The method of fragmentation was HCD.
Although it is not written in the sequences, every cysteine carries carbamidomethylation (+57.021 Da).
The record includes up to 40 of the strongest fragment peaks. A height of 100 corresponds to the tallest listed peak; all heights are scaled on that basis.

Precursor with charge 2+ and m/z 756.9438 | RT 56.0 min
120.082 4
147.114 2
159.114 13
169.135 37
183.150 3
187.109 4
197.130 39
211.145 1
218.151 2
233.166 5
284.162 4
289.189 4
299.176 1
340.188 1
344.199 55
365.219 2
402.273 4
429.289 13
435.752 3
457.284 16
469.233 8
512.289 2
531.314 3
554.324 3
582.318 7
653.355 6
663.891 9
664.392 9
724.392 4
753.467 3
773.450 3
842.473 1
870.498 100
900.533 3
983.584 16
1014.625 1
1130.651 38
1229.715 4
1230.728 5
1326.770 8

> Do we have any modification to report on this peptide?
No, there is none to report.

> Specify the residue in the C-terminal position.
Lysine (K).

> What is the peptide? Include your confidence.
SVPVFIPLEEIAAK (0.99)

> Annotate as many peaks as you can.
- y1, 147.114
- y2, 218.151
- y3, 289.189
- y4, 402.273
- y5, 531.314
- y7, 773.450
- y8, 870.498
- y8²⁺, 435.752
- y9, 983.584
- y10, 1130.651
- y11, 1229.715
- y12, 1326.770
- y12²⁺, 663.891
- b2, 187.109
- b3, 284.162
- b4-H2O, 365.219
- b5-H2O, 512.289
- a2, 159.114
- VP-CO internal, 169.135
- IP-CO internal, 183.150
- VP internal, 197.130
- IP internal, 211.145
- PLE internal, 340.188
- PVF internal, 344.199
- PVFI internal, 457.284
- PLEE internal, 469.233
- PLEEI internal, 582.318
- PLEEIA internal, 653.355
- Imm-F, 120.082
- y12²⁺ iso1, 664.392
- y11 iso1, 1230.728